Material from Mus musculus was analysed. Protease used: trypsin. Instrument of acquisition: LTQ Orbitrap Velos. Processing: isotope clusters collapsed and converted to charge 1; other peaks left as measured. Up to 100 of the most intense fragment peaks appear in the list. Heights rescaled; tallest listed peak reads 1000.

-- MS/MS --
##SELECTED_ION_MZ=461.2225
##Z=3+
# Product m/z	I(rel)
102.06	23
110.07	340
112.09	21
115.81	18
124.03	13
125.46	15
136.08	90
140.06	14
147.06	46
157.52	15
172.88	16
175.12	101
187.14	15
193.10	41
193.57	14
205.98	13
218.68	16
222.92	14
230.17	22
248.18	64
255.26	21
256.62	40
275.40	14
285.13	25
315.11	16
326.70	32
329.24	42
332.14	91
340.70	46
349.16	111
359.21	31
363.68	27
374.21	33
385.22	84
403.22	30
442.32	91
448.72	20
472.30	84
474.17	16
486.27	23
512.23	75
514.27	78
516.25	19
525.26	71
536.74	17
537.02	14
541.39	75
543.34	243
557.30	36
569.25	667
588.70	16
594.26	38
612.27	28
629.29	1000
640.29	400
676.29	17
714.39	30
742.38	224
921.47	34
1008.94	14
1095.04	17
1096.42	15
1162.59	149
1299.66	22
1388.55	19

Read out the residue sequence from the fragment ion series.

With a charge of 3+, the precursor at m/z 461.2225 amounts to 1380.646 Da as a neutral molecule.

y ions in order from the C-terminus, measured from water plus a proton (19.018):
y1 175.12: +156.10 = R
y2 349.16: +174.04 = C(+71.04)
y3 512.23: +163.07 = Y
y4 569.25: +57.02 = G
y5 640.29: +71.04 = A
Difference between MH+ and the last y ion: 741.36 = a stretch of undetermined residues

The b ladder begins at 1.007 (a proton) and is read from the N-terminus:
b ion 385.22: +384.21 = a stretch of undetermined residues
b ion 514.27: +129.05 = E
b ion 629.29: +115.02 = D
b ion 742.38: +113.09 = L/I

So far the sequence reads <gap 384.21>EDLAGYC(+71.04)R, with masses in place of the unread parts. Leu and Ile weigh the same, so both are written L.

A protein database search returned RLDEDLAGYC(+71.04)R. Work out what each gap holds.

The gap of 384.21 is RLD, calculated 384.212.
The peptide's calculated mass is 1380.646 Da.

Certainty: secure
Marked peaks:
m/z 102.06: Imm-E
m/z 112.09: Imm-R-NH3
m/z 136.08: Imm-Y
m/z 175.12: y1
m/z 256.62: y3(2+)
m/z 285.13: y4(2+)
m/z 332.14: y2-NH3
m/z 349.16: y2
m/z 385.22: b3
m/z 486.27: a4
m/z 512.23: y3
m/z 514.27: b4
m/z 569.25: y4
m/z 612.27: b5-NH3
m/z 629.29: b5
m/z 640.29: y5
m/z 742.38: b6